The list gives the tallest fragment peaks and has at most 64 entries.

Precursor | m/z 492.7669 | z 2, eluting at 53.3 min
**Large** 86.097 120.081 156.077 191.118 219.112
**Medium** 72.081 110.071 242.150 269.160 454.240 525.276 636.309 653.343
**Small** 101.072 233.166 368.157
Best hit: AFIQANALH - 99%
Modifications: none | Precursor mass error: +0.4 ppm | Backbone bonds with an ion: 5 of 8 | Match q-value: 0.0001 | Measured neutral mass: 983.519 Da | Order not fixed by the main ion series: A1-F2, I3-Q4, N6-A7
Peak identities: 86.097 = imm(L/I), 101.072 = imm(Q), 110.071 = imm(H), 120.081 = imm(F), 156.077 = y_1, 191.118 = a_2, 219.112 = b_2, 242.150 = IQ internal, 269.160 = y_2, 454.240 = y_4, 525.276 = y_5, 636.309 = y_6-NH3

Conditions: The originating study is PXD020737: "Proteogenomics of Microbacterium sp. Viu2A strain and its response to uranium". The sample was prepared from Microbacterium sp. Sample conditions: strain: Viu2A. The protein sample was treated with trypsin for digestion. The mass spectrometer was Q Exactive HF.